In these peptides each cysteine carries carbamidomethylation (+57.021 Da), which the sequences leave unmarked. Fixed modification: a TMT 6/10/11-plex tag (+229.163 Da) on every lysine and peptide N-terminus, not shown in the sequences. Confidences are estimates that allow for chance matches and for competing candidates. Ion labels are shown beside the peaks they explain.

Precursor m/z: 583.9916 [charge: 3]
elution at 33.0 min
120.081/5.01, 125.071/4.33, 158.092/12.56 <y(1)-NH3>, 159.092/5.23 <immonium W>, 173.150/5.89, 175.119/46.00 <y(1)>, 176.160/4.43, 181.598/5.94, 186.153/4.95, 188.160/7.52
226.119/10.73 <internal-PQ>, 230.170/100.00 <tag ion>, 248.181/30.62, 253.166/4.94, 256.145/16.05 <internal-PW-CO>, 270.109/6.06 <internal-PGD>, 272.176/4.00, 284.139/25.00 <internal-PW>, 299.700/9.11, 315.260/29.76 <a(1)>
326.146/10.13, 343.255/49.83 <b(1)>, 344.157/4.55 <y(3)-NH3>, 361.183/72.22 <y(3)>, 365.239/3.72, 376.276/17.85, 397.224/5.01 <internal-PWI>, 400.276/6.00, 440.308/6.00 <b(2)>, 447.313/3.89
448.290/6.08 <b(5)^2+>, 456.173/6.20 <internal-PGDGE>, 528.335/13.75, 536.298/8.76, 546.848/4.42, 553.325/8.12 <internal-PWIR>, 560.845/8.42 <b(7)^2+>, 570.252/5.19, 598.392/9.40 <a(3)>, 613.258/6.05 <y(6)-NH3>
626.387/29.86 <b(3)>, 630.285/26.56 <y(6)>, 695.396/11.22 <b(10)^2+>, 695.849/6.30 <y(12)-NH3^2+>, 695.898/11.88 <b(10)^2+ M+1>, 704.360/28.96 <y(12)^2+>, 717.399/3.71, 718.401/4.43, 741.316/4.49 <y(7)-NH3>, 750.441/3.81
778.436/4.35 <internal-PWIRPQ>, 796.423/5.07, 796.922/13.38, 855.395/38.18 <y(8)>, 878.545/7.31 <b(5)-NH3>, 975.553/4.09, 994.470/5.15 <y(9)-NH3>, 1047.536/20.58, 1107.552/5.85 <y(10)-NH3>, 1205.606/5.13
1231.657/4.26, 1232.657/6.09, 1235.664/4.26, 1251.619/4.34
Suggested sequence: LPWIRPQPGDGER (high, 99%)
PTMs: only the fixed ones
Elemental formula: C76[13C]4H125N22[15N]O21
Precursor mass error: +0.3 ppm
Matched intensity: 72%
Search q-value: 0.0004
Measured neutral mass: 1748.953 Da
Residues the ladder does not order: I4-R5, P6-Q7, P8-D10, G11-E12

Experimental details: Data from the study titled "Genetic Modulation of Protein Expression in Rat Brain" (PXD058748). The material is from Rattus norvegicus. Proteolytic enzyme: trypsin. Mass spectrometer Orbitrap Fusion, fragmentation HCD.